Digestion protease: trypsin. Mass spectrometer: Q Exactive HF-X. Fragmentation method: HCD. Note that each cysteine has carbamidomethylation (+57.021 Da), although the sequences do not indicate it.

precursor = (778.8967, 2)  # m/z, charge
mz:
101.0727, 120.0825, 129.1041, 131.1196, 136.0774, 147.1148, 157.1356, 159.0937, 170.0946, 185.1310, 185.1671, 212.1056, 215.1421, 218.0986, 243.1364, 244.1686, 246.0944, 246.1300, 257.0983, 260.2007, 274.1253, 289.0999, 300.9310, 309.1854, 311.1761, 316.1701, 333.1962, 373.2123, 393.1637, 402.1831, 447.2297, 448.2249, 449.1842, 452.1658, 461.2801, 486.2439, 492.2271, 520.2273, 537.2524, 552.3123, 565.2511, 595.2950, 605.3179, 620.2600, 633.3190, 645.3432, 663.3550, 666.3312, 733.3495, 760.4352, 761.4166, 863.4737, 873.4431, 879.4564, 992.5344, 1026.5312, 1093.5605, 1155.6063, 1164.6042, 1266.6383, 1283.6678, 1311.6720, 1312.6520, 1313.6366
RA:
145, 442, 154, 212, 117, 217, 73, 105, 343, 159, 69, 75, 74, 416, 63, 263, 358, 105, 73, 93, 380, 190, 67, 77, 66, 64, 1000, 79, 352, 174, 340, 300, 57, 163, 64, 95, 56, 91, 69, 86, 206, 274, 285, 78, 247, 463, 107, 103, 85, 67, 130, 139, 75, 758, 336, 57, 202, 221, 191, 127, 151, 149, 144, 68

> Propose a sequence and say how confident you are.
ICQYLPTEYELK
Est. probability: 0.99

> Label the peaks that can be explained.
101.0727 = imm(Q), 129.1041 = y1-H2O, 136.0774 = imm(Y), 147.1148 = y1, 246.1300 = a2, 260.2007 = y2, 274.1253 = b2, 402.1831 = b3, 452.1658 = int CQY, 537.2524 = a4, 552.3123 = y4, 565.2511 = b4, 620.2600 = int PTEYE, 733.3495 = int PTEYEL, 879.4564 = y7, 992.5344 = y8, 1155.6063 = y9, 1266.6383 = y10-NH3, 1283.6678 = y10

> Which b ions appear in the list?
b2, b3 and b4.

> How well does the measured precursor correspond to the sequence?
A theoretical m/z of 778.8869 puts the error at +12.6 ppm.

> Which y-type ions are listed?
y1, y2, y4, y7, y8, y9 and y10.

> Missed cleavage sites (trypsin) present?
Zero missed sites.